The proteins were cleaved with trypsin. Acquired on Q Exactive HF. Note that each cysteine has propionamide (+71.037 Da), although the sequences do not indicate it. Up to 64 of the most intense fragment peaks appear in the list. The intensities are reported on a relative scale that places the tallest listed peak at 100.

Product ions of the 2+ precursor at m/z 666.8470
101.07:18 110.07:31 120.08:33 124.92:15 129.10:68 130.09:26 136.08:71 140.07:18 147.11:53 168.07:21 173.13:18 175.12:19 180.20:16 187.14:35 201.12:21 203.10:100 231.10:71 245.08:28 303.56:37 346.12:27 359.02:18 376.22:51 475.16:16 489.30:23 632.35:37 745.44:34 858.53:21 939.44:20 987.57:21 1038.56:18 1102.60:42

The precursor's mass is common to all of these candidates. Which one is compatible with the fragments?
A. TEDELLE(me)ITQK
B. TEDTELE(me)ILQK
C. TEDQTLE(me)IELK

A (TEDELLE(me)ITQK). How many b and y ions match? 11 for A, 5 for B and 5 for C.

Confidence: 0.90
Assigned peaks: imm Q (101.07); y1-H2O (129.10); y1-NH3 (130.09); y1 (147.11); a2 (203.10); b2 (231.10); ED internal (245.08); b3 (346.12); y3 (376.22); b4 (475.16); y4 (489.30); y5 (632.35); y6 (745.44); y7 (858.53); y8 (987.57); y9 (1102.60)